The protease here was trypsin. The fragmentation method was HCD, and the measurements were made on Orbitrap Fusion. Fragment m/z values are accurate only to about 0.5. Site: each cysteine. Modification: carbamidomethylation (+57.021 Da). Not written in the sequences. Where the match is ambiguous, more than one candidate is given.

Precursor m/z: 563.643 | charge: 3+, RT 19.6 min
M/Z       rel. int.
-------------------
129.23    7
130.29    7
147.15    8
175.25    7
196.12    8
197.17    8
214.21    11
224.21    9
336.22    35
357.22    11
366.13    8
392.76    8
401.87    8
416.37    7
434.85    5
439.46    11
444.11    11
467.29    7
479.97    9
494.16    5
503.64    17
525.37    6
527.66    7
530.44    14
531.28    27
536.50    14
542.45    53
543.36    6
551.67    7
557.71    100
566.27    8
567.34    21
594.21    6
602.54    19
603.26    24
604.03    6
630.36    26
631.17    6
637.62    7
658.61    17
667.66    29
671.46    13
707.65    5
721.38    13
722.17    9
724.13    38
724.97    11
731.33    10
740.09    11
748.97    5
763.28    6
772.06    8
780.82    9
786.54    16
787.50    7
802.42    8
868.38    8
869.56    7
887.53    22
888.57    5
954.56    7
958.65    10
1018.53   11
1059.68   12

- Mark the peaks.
    147.15 y1
  416.37 y4
  671.46 y6
  336.22 y6^2+
  786.54 y7
  887.53 y8
  958.65 y9
  479.97 y9^2+
  1059.68 y10
  530.44 y10^2+
  531.28 b5
  630.36 b6
  731.33 b7
  366.13 b7^2+
  802.42 b8
  401.87 b8^2+
  1018.53 b10
  637.62 b12^2+
  721.38 b14^2+
  772.06 b15^2+
  392.76 b8-H2O^2+
  557.71 parent-H2O^3+
  631.17 b6 isotope
  787.50 y7 isotope
  888.57 y8 isotope

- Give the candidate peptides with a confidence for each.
  RM(ox)GAVVTATDVRPATK 99%